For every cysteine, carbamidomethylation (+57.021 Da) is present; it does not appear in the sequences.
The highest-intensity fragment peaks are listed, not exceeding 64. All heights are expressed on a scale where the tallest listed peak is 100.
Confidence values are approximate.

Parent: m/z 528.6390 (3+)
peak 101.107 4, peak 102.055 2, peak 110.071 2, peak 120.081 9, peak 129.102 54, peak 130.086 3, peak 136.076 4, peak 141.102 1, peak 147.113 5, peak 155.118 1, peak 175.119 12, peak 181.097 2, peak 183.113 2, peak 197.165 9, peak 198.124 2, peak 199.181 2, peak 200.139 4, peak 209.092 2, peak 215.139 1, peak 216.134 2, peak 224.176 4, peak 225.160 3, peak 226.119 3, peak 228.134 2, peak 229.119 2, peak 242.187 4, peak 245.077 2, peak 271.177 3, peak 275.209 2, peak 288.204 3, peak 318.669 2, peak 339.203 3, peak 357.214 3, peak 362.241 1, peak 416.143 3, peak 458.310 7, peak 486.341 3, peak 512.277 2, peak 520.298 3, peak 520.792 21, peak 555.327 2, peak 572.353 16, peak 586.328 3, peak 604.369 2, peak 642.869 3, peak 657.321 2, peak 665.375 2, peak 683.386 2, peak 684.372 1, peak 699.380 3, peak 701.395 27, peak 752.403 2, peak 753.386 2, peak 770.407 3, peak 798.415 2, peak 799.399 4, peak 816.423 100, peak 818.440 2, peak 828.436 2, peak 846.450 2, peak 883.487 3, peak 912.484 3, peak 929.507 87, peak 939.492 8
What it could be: unassigned
Observed mass: 1582.895 Da

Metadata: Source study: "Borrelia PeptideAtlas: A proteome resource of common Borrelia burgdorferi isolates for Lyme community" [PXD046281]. The sample was prepared from Borreliella burgdorferi. The sample: run type: fraction series; strain: B31-5A4; extract: total proteome, high pH reversed-phase fractionation; fraction: fraction 4.